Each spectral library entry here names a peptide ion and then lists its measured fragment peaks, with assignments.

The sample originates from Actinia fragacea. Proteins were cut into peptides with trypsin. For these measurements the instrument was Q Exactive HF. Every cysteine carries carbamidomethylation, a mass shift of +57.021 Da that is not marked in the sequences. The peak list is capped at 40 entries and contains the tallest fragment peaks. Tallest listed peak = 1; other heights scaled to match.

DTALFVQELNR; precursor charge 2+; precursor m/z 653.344
120.0807; 0.30 <imm F>
129.0656; 0.11
129.1020; 0.14
130.0649; 0.20
132.0806; 0.11
136.0754; 0.23
143.1173; 0.08
147.1125; 0.13
157.1332; 0.10
159.0916; 0.18
175.1186; 0.22 <y(1)>
189.0866; 0.09 <a(2)>
199.0710; 0.35 <b(2)-H2O>
200.1389; 0.10 <int(VQ-CO)>
210.5143; 0.18
217.0814; 0.14 <b(2)>
228.1337; 0.08 <int(VQ)>
260.1389; 0.27
261.1581; 0.10 <int(LF)>
270.1078; 0.62 <b(3)-H2O>
276.1335; 0.13
288.1180; 0.40 <b(3)>
288.1338; 0.16
304.1273; 0.09
401.2021; 0.14 <b(4)>
531.2860; 0.10 <y(4)>
659.3455; 0.45 <y(5)>
700.3367; 0.11
758.4152; 0.65 <y(6)>
831.3769; 0.12
854.4115; 0.08
902.4150; 0.13
905.4811; 1.00 <y(7)>
955.4634; 0.25
973.4655; 0.13
1003.4631; 0.31
1017.4388; 0.11
1018.5623; 0.24 <y(8)>
1019.4544; 0.12
1089.5947; 0.13 <y(9)>
Est. probability: 99%